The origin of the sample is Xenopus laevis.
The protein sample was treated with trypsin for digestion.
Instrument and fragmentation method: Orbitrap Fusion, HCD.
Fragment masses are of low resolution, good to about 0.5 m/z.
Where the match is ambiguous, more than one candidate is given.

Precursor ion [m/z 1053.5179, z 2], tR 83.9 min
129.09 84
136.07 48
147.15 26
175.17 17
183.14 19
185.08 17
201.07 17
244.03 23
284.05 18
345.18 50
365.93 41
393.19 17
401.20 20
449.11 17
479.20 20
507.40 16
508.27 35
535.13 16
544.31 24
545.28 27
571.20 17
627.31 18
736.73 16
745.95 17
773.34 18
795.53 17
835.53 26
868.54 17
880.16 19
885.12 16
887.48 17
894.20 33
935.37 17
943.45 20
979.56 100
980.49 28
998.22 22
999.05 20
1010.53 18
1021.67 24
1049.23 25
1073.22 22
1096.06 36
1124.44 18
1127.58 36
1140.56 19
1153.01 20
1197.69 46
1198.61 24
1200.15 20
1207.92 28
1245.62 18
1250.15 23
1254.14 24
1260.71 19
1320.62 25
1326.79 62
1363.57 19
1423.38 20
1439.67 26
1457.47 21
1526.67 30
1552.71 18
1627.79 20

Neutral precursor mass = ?
2105.021 Da, from (m/z − 1.00728) × 2.

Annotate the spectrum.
{"y1": 147.15, "y3": 345.18, "y4": 508.27, "y7": 795.53, "y9": 979.56, "y11": 1197.69, "y12": 1326.79, "y13": 1439.67, "y14": 1526.67, "y15": 1627.79, "b4": 479.20, "b10": 1127.58, "y1-H2O": 129.09, "y11 iso1": 1198.61}

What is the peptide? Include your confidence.
YSDLTSLEAFPSSSIYPTK
Reliability: very high

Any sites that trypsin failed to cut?
No missed sites.

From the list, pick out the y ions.
y1, y3, y4, y7, y9, y11, y12, y13, y14 and y15.

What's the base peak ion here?
For m/z 979.56, the assignment is y9: the last 9 residues (PSSSIYPTK), charge 1+.

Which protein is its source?
Maternal DNA replication licensing factor mcm3 (mmcm3, P49739), residues 159 to 177.